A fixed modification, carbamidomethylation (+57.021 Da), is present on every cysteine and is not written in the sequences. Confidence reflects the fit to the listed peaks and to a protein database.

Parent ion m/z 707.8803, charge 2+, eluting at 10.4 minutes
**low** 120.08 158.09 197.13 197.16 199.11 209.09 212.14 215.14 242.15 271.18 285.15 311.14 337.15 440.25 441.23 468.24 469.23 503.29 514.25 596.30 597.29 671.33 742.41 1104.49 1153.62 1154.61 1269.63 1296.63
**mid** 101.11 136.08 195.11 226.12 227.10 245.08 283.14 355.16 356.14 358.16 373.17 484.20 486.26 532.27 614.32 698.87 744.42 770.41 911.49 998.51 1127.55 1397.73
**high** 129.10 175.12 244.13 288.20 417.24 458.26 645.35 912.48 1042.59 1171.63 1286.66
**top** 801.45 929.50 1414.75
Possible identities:
1. KDEIQGVIDEIR	very strong, 99%
Modifications: none; Chemical formula: C60H103N17O22; Precursor mass error: -0.2 ppm; Matched intensity: 86%; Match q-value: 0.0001; Residues whose order the peaks leave open: none
Assignments:
- 1414.75: p
- 801.45: y7
- 929.50: y8
- 1286.66: y11
- 1042.59: y9
- 288.20: y2
- 912.48: y8-NH3
- 1171.63: y10
- 417.24: y3
- 645.35: y5
- 458.26: a4
- 244.13: b2
- 175.12: y1
- 355.16: b3-H2O
- 373.17: b3
- 226.12: b2-H2O
- 486.26: b4
- 532.27: y4
- 744.42: y6
- 911.49: y8-H2O
- 998.51: b9
- 245.08: internal-DE
- 770.41: b7
- 358.16: internal-DEI
- 356.14: b3-NH3
- 227.10: b2-NH3
- 1127.55: b10
- 101.11: a1
- 614.32: b5
- 698.87: p-H2O 2+
- 1269.63: y11-NH3
- 469.23: b4-NH3
- 1154.61: y10-NH3
- 596.30: b5-H2O
- 271.18: y2-NH3
- 468.24: b4-H2O
- 1153.62: y10-H2O
- 285.15: internal-QGV
- 242.15: internal-IQ
- 671.33: b6
- 158.09: y1-NH3
- 742.41: a7

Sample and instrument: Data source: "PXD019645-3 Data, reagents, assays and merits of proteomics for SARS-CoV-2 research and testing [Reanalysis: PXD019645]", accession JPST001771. Sample conditions: material: cells. The sample was digested using trypsin. MS instrument: Orbitrap Fusion Lumos.